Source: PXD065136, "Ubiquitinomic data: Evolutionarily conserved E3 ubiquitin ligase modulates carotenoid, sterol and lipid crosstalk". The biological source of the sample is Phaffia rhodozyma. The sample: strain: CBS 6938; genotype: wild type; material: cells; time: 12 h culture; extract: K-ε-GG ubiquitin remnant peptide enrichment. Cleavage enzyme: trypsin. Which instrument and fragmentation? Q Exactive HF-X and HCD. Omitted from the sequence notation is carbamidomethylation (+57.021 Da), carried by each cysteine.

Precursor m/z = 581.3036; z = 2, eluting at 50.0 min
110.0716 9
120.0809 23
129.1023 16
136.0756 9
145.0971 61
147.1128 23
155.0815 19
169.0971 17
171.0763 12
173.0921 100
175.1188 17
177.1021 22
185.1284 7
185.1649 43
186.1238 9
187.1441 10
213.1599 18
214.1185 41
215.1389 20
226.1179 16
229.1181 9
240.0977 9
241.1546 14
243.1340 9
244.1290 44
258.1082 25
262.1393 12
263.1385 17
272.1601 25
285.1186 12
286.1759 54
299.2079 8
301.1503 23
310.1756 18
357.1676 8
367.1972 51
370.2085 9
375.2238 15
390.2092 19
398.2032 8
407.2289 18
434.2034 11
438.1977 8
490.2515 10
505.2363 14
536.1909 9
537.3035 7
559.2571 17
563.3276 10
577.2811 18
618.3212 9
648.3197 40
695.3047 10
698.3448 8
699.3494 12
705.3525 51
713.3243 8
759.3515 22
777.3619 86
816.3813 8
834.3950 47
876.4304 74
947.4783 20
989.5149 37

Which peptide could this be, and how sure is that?
TALVEASDLDK, very strong, 99%

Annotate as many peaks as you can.
147.1128 y_1; 262.1393 y_2; 375.2238 y_3; 490.2515 y_4; 577.2811 y_5; 648.3197 y_6; 777.3619 y_7; 876.4304 y_8; 989.5149 y_9; 173.0921 b_2; 286.1759 b_3; 129.1023 y_1-H2O; 244.1290 y_2-H2O; 759.3515 y_7-H2O; 155.0815 b_2-H2O; 145.0971 a_2; 185.1284 internal AL; 185.1649 internal LV-CO; 213.1599 internal LV; 229.1181 internal VE

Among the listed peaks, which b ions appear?
b2 and b3.

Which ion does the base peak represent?
At m/z 173.0921: b_2, corresponding to the first 2 residues (TA), charge 1+.

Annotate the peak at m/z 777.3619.
m/z 777.3619 represents y_7, namely the last 7 residues (EASDLDK), charge 1+.